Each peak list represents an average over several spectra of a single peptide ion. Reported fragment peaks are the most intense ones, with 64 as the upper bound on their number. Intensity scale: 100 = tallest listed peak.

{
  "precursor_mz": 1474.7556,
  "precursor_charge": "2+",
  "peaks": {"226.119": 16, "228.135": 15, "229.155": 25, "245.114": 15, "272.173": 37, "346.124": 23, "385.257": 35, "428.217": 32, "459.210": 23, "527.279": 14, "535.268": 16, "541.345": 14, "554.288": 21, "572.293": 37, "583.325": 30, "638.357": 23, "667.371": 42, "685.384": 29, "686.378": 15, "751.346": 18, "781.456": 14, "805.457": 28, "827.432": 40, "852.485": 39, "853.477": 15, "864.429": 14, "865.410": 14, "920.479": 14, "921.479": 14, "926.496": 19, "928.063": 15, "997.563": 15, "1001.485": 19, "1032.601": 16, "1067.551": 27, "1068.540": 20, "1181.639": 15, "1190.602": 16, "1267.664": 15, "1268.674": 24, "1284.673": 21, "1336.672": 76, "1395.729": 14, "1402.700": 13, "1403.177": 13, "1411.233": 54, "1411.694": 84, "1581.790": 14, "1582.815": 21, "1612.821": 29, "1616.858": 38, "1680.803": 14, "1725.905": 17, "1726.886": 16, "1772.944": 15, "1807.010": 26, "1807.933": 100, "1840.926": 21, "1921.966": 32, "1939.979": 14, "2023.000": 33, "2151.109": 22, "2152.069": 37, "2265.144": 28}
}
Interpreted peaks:
ion	m/z
y2	272.17
y3	385.26
y5	541.35
y7	805.46
y8	920.48
y9	1067.55
y11	1267.66
y12	1395.73
y13	1581.79
y16	1921.97
y17	2023.00
b3	346.12
b4	459.21
b5	572.29
b6	685.38
b5-H2O	554.29
b6-H2O	667.37
b6 isotope	686.38
y8 isotope	921.48
y9 isotope	1068.54
y13 isotope	1582.82
Peptide call: TEDILLLQTN[Deamidated]PQWQSIFDTYGVLPR, 70%; alternatively TEDILLLQTNPQ[Deamidated]WQSIFDTYGVLPR, 25%
Source protein: Phosphatidylglycerol--prolipoprotein diacylglyceryl transferase (lgt, P60955); Protein's organism: Escherichia coli

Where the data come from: Organism(s): Escherichia coli. MS2 fragmentation method: HCD.